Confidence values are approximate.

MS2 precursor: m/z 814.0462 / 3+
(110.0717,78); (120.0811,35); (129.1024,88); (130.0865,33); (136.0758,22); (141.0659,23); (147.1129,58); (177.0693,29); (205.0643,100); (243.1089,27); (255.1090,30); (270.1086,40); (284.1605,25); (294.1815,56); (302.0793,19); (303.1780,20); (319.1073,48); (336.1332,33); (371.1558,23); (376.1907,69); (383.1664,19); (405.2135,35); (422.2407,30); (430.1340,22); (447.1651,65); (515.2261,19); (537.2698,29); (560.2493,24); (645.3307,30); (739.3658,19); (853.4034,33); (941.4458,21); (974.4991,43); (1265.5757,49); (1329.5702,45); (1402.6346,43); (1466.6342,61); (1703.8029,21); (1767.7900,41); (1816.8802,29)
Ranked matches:
1) M(+15.99)GNQIISTIHSNM(+15.99)QNTTDQFK (prob. 99%)
Monoisotopic mass: 2439.1159 Da
Precursor mass error: +0.4 ppm
Explained intensity: 79%
Bonds covered: 13 of 20
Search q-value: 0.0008
Precursor neutral mass: 2439.117 Da
Matched peaks: 147.1129 y1, 294.1815 y2, 422.2407 y3, 537.2698 y4, 739.3658 y6, 853.4034 y7, 1329.5702 y11, 1466.6342 y12, 1767.7900 y15, 205.0643 b2, 319.1073 b3, 447.1651 b4, 560.2493 b5, 974.4991 b9, 129.1024 y1-H2O, 130.0865 y1-NH3, 405.2135 y3-NH3, 1265.5757 y11-CH4SO, 1402.6346 y12-CH4SO, 1703.8029 y15-CH4SO, 1816.8802 y16-CH4SO, 141.0659 b2-CH4SO, 255.1090 b3-CH4SO, 302.0793 b3-NH3, 383.1664 b4-CH4SO, 177.0693 a2, 243.1089 internal NQ, 110.0717 imm(H), 120.0811 imm(F)

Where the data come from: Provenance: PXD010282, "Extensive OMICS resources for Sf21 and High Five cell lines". Species listed for the study: Spodoptera frugiperda and Trichoplusia ni. Sample details: strain: Sf21; material: cells; extract: tryptic peptides, high pH reversed-phase prefractionated; method: MaxQuant Andromeda peak list, HCD FTMS. The proteins underwent trypsin digestion. The software merged each recognised isotope cluster into one peak at charge 1.